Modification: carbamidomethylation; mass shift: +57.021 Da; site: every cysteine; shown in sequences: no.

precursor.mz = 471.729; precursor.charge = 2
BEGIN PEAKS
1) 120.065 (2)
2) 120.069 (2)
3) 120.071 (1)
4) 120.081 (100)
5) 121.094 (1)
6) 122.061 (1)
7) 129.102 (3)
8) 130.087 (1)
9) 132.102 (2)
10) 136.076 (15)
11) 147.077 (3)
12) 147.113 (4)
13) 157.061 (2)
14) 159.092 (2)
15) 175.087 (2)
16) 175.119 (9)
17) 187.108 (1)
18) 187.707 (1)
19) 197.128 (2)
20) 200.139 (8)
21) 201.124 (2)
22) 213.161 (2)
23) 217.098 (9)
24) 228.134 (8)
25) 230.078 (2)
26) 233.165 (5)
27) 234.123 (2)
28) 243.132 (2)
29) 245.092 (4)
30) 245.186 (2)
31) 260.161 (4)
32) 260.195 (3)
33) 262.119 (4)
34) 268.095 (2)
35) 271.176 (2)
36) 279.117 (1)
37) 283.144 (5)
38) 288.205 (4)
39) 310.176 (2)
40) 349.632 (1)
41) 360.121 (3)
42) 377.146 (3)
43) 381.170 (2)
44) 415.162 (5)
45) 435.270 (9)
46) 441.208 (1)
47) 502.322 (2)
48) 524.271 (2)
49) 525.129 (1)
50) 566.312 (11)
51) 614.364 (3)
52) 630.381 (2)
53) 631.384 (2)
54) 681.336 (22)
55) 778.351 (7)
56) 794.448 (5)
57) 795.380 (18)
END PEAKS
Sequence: FNDMFIR [confident, 99%]
Elemental formula: C43H63N11O11S
Monoisotopic mass: 941.4429 Da
Backbone bonds with an ion: 6 of 6
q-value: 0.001
Protein: Maltase-glucoamylase (MGAM, O43451)
Protein positions: 2011-2017
Species: Homo sapiens
Measured neutral mass: 941.443 Da
Specificity: one end was not made by the enzyme
Explained peaks:
y1: 175.12
y2: 288.21
y3: 435.27
y4: 566.31
y5: 681.34
y6: 795.38
b2: 262.12
b3: 377.15
y2-NH3: 271.18
y6-NH3: 778.35
b2-NH3: 245.09
b3-NH3: 360.12
a2: 234.12
ND internal: 230.08
MF internal: 279.12
immonium F: 120.08

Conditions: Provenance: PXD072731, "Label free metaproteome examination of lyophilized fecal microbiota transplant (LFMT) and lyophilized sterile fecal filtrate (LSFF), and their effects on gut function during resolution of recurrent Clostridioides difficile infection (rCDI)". Derived from Homo sapiens. Digested with trypsin. Instrument = Orbitrap Exploris 480; fragmentation = HCD.